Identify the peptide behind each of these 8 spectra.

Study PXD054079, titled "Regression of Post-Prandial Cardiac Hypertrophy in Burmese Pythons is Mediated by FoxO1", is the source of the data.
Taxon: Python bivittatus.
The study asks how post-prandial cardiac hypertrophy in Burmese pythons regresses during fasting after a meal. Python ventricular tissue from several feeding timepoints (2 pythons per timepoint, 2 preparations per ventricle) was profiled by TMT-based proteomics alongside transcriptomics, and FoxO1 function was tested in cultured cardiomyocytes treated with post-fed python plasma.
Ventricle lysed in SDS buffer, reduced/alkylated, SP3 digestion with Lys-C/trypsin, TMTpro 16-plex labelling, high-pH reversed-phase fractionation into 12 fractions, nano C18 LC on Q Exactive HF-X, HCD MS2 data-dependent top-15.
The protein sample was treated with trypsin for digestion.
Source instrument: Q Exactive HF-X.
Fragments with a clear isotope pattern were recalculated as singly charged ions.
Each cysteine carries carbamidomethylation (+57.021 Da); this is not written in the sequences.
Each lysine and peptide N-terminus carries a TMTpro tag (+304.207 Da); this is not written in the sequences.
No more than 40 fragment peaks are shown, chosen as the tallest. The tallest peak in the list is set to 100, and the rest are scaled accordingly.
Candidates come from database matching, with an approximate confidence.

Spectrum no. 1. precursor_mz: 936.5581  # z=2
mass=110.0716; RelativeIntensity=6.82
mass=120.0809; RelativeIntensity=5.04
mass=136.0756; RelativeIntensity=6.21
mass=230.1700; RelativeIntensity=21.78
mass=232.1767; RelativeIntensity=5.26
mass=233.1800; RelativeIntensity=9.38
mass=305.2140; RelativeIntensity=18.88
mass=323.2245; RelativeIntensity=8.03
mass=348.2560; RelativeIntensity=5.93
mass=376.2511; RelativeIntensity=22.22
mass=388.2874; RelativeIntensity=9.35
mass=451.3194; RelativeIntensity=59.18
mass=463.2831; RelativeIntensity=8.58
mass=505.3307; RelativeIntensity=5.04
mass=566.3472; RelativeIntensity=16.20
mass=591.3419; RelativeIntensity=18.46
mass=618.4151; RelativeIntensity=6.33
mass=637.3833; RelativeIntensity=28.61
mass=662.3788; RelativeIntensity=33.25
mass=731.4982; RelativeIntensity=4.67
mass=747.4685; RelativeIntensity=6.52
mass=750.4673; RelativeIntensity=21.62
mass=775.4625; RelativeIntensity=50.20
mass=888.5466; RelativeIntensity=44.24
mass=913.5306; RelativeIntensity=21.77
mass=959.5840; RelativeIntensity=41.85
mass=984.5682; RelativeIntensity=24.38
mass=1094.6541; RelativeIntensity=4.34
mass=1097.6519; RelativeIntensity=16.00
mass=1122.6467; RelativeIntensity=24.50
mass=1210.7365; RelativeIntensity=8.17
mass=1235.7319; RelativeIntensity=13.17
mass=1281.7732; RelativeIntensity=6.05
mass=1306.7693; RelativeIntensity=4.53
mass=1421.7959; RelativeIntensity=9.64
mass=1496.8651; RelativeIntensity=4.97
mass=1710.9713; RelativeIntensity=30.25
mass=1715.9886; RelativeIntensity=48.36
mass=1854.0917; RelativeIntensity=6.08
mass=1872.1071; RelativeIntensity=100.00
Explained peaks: 136.0756 is Imm-Y, 305.2140 is cleaved tag, 348.2560 is a1+, 376.2511 is b1+, 451.3194 is y1+, 463.2831 is b2+, 566.3472 is y2+, 591.3419 is b3+, 637.3833 is y3+, 662.3788 is b4+, 747.4685 is a5+, 750.4673 is y4+, 775.4625 is b5+, 888.5466 is b6+, 913.5306 is y5+, 959.5840 is b7+, 984.5682 is y6+, 1094.6541 is a8+, 1097.6519 is y7+, 1122.6467 is b8+, 1210.7365 is y8+, 1235.7319 is b9+, 1281.7732 is y9+, 1306.7693 is b10+, 1421.7959 is b11+, 1496.8651 is y11+, 1872.1071 is parent+
ID: ASQALLAYIADK
Confidence: 0.99
Alternative assignments: n/a
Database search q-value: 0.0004

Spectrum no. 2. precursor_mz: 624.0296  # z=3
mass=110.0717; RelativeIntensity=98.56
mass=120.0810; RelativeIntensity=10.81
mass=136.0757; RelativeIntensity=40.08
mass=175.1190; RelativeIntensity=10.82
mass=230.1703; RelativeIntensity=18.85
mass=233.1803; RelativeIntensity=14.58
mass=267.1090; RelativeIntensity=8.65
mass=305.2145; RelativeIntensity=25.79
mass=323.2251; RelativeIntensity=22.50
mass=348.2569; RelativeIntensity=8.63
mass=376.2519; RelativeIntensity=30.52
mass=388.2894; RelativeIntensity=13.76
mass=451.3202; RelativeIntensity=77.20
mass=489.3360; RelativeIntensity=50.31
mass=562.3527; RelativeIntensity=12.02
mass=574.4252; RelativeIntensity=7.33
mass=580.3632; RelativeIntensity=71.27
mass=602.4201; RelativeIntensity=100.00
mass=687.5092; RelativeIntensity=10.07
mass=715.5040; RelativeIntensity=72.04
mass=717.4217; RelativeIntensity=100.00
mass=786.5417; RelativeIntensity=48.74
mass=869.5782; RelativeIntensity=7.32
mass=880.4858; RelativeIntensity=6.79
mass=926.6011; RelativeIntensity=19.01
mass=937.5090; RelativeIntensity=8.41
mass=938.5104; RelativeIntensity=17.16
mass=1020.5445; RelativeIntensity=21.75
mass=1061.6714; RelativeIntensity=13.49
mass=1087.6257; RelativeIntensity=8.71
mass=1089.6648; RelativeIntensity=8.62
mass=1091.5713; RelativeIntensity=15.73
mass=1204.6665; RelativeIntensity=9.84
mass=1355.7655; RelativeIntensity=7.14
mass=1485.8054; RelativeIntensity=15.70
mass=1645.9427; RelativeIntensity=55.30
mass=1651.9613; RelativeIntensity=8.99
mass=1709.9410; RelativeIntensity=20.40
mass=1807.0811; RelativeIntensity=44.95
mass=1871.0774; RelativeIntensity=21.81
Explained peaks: 110.0717 is Imm-H, 136.0757 is Imm-Y, 267.1090 is int(HE), 305.2145 is cleaved tag, 348.2569 is a1+, 376.2519 is b1+, 451.3202 is y1+, 489.3360 is b2+, 562.3527 is y2-H2O+, 574.4252 is a3+, 580.3632 is y2+, 602.4201 is b3+, 687.5092 is a4+, 715.5040 is b4+, 717.4217 is y3+, 786.5417 is b5+, 869.5782 is b6-CH4SO+, 880.4858 is y4+, 926.6011 is b7-CH4SO+, 937.5090 is y5+, 1020.5445 is y6-CH4SO+, 1089.6648 is b8-CH4SO+, 1204.6665 is y8-CH4SO+, 1355.7655 is b10-CH4SO+
ID: ALLIAM(ox)GYHEK
Confidence: 0.99
Alternative assignments: n/a
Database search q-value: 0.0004

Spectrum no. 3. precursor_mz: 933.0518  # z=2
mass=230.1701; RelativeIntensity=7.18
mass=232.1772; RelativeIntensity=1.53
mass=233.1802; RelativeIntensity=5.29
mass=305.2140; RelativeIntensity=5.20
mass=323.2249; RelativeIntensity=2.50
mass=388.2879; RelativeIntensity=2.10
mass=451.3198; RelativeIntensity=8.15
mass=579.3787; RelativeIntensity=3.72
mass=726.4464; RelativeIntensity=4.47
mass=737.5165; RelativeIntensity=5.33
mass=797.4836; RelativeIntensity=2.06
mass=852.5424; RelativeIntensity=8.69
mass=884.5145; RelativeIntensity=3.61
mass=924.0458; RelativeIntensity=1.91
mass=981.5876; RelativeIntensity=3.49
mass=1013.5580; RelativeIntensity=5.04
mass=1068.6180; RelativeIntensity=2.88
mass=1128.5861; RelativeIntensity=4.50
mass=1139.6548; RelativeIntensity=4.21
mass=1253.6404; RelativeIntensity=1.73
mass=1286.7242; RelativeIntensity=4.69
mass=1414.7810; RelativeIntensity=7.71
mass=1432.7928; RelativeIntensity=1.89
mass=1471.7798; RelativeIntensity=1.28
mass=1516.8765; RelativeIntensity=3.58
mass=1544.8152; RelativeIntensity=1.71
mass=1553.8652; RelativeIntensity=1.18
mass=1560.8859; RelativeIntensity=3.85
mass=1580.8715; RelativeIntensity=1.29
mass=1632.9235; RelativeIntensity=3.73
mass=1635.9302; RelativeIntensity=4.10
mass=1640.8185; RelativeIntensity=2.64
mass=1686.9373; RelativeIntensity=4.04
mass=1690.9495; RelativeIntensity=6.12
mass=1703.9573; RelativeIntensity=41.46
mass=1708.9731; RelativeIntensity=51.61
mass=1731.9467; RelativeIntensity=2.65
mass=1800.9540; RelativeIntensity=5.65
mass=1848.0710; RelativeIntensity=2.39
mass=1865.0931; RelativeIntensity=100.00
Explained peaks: 305.2140 is cleaved tag, 451.3198 is y1+, 579.3787 is y2+, 726.4464 is y3+, 737.5165 is b1+, 797.4836 is y4+, 852.5424 is b2+, 884.5145 is y5+, 924.0458 is parent-H2O++, 981.5876 is b3+, 1013.5580 is y6+, 1068.6180 is b4+, 1128.5861 is y7+, 1139.6548 is b5+, 1286.7242 is b6+, 1414.7810 is b7+, 1865.0931 is parent+
ID: KDESAFQK
Confidence: 0.99
Alternative assignments: n/a
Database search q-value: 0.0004

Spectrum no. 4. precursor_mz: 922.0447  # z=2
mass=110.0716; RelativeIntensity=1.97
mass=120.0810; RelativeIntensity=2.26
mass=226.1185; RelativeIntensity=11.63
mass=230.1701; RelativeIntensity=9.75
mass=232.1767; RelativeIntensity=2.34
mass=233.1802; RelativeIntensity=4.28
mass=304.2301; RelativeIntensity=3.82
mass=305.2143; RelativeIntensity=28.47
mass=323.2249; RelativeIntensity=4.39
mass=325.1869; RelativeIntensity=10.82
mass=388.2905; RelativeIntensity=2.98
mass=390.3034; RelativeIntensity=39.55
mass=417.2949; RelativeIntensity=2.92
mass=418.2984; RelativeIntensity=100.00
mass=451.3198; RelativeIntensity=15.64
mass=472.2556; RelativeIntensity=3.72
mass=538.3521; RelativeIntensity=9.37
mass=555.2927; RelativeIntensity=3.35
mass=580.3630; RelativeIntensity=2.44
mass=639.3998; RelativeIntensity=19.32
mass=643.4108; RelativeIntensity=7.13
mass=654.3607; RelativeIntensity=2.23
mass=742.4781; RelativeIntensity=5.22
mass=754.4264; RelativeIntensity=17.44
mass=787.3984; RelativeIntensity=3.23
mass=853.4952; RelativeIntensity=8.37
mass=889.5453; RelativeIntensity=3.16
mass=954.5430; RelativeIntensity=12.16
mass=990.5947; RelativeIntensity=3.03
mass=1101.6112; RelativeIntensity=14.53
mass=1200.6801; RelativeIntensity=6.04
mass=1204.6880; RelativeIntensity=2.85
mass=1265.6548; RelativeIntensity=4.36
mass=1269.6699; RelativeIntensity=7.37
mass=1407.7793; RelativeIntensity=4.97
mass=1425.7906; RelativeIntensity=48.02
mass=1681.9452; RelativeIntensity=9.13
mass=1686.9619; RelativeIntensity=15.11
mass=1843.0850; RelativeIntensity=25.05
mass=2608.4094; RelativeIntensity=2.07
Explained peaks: 120.0810 is Imm-F, 226.1185 is int(PQ), 305.2143 is cleaved tag, 325.1869 is int(PQV), 390.3034 is a1+, 418.2984 is b1+, 451.3198 is y1+, 472.2556 is int(PQVF), 538.3521 is y2+, 639.3998 is y3+, 643.4108 is b3+, 742.4781 is b4+, 754.4264 is y4+, 853.4952 is y5+, 889.5453 is b5+, 954.5430 is y6+, 990.5947 is b6+, 1101.6112 is y7+, 1200.6801 is y8+, 1204.6880 is b8+, 1407.7793 is y10-H2O+, 1425.7906 is y10+, 1843.0850 is parent+
ID: IPQVFTVDTSK
Confidence: 0.99
Alternative assignments: n/a
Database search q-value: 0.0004

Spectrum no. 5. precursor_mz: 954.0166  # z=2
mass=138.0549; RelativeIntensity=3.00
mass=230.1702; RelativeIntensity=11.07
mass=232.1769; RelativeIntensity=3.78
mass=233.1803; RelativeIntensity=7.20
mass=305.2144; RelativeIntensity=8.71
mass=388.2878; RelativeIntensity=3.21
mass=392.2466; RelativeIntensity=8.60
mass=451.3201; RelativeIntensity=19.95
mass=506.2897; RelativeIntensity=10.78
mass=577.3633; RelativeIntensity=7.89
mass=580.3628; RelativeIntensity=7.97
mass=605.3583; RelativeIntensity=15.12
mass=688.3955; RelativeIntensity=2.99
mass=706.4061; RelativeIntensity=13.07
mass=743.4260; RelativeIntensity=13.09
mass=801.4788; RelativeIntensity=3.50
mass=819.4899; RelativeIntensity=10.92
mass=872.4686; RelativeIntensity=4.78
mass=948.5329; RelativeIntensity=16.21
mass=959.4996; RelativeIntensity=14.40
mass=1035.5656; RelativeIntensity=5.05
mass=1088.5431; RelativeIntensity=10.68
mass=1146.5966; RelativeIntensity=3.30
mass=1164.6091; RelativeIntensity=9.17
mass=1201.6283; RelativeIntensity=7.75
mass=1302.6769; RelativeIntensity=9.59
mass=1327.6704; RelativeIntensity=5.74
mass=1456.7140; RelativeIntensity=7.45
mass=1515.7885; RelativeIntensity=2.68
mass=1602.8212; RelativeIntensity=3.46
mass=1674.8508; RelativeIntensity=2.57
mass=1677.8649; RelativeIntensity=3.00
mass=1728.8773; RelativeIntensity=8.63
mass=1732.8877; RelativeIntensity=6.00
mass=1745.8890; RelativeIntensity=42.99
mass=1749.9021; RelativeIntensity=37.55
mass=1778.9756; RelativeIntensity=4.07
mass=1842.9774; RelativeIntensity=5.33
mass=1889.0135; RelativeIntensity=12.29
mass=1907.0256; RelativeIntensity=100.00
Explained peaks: 305.2144 is cleaved tag, 392.2466 is b1+, 451.3201 is y1+, 506.2897 is b2+, 577.3633 is a3+, 580.3628 is y2+, 605.3583 is b3+, 688.3955 is b4-H2O+, 706.4061 is b4+, 743.4260 is y3+, 801.4788 is b5-H2O+, 819.4899 is b5+, 872.4686 is y4+, 948.5329 is b6+, 959.4996 is y5+, 1035.5656 is b7+, 1088.5431 is y6+, 1146.5966 is b8-H2O+, 1164.6091 is b8+, 1201.6283 is y7+, 1302.6769 is y8+, 1327.6704 is b9+, 1456.7140 is b10+, 1515.7885 is y10+, 1907.0256 is parent+
ID: SNVTLESEYEK
Confidence: 0.99
Alternative assignments: n/a
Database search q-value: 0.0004

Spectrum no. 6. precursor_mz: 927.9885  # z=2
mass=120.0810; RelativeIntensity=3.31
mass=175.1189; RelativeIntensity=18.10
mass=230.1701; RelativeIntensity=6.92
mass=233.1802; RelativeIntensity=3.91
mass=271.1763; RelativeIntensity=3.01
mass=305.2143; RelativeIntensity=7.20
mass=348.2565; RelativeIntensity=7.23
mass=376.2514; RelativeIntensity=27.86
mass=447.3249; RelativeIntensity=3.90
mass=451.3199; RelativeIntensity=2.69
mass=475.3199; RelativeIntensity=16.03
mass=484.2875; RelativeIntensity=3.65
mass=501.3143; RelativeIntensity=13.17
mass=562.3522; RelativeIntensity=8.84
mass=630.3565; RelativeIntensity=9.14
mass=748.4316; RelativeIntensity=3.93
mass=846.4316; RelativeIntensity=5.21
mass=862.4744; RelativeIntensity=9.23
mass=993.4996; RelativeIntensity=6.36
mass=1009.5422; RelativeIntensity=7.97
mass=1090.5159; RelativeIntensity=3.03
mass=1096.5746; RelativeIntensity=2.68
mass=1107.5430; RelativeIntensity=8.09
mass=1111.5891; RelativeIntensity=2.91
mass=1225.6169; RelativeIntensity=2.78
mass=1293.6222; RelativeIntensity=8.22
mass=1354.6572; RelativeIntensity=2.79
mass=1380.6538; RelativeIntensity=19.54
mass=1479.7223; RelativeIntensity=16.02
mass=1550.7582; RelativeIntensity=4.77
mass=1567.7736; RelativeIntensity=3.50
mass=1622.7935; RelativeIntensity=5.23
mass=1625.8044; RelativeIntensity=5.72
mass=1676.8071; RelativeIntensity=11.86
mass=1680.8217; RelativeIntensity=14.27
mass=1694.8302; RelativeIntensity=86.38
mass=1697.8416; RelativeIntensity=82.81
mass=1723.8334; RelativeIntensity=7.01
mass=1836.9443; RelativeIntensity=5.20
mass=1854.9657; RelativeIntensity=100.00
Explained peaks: 120.0810 is Imm-F, 175.1189 is y1+, 271.1763 is y2-NH3+, 305.2143 is cleaved tag, 348.2565 is a1+, 376.2514 is b1+, 447.3249 is a2+, 475.3199 is b2+, 484.2875 is y4-NH3+, 501.3143 is y4+, 562.3522 is b3+, 630.3565 is y5+, 748.4316 is b4+, 846.4316 is y7+, 862.4744 is b5+, 993.4996 is y8+, 1009.5422 is b6+, 1090.5159 is y9-NH3+, 1096.5746 is b7+, 1107.5430 is y9+, 1225.6169 is b8+, 1293.6222 is y10+, 1354.6572 is b9+, 1380.6538 is y11+, 1479.7223 is y12+, 1550.7582 is b11-NH3+, 1567.7736 is b11+, 1854.9657 is parent+
ID: AVSWNFSEENVIR
Confidence: 0.99
Alternative assignments: n/a
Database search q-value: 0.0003

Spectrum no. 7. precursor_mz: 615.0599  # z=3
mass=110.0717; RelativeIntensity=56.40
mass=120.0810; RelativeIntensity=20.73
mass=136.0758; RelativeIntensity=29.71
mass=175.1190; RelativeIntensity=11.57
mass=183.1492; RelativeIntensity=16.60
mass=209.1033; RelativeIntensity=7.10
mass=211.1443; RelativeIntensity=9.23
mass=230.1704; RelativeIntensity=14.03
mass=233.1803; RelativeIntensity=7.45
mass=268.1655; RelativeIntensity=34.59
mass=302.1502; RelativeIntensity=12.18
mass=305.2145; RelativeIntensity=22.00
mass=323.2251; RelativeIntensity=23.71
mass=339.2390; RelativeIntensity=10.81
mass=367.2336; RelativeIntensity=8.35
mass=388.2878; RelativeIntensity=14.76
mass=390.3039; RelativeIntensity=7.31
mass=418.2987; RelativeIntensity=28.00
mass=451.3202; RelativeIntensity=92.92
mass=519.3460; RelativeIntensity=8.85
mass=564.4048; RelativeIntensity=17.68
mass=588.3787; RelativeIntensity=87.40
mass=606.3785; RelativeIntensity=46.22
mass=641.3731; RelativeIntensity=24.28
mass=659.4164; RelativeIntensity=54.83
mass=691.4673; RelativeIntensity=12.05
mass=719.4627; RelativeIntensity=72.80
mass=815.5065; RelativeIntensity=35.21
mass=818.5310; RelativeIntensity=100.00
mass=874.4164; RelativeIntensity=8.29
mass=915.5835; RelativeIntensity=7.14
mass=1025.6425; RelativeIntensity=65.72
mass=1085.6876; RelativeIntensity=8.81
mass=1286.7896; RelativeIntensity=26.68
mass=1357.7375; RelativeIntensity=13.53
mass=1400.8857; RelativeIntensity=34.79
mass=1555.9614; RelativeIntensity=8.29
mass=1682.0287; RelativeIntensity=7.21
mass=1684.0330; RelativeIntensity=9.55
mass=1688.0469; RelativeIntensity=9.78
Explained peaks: 110.0717 is Imm-H, 183.1492 is int(PL-CO), 209.1033 is int(AH), 211.1443 is int(PL), 268.1655 is int(PLG), 305.2145 is cleaved tag, 367.2336 is int(VPLG), 390.3039 is a1+, 418.2987 is b1+, 451.3202 is y1+, 519.3460 is b2+, 588.3787 is y2+, 606.3785 is b3+, 659.4164 is y3+, 691.4673 is a4+, 719.4627 is b4+, 815.5065 is y5+, 818.5310 is b5+, 915.5835 is b6+, 1025.6425 is y7+, 1085.6876 is b8+
ID: ITSIVPLGVAHK
Confidence: 0.99
Alternative assignments: n/a
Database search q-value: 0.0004

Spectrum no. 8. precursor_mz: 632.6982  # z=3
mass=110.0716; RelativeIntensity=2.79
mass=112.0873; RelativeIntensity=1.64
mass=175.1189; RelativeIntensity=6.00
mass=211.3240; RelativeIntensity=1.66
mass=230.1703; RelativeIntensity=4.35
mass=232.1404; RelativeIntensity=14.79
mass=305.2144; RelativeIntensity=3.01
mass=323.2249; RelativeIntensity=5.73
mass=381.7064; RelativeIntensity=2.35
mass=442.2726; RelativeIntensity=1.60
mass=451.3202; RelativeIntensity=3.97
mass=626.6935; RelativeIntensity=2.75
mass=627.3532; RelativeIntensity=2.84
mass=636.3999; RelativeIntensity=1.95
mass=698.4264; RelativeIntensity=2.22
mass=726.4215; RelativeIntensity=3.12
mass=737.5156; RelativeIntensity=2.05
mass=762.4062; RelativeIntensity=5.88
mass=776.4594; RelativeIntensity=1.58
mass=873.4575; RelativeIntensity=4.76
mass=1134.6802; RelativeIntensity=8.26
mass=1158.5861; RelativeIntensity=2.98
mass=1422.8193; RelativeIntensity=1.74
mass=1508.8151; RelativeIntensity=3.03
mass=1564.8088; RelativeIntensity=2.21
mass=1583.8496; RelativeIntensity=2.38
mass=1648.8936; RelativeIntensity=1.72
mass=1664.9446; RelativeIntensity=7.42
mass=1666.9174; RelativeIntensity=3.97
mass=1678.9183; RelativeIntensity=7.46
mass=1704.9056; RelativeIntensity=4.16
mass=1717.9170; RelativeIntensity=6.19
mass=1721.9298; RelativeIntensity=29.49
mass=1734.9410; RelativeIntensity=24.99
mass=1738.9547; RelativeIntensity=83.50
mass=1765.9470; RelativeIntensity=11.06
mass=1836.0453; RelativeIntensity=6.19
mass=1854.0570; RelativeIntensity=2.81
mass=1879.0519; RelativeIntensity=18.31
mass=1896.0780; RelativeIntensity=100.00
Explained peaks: 112.0873 is Imm-R-NH3, 175.1189 is y1+, 232.1404 is y2+, 305.2144 is cleaved tag, 381.7064 is b4++, 626.6935 is parent-H2O+++, 762.4062 is b4+, 1134.6802 is y7+, 1422.8193 is b7+, 1664.9446 is b9+, 1896.0780 is parent+
ID: GREDEKVIEGR
Confidence: 0.90
Alternative assignments: n/a
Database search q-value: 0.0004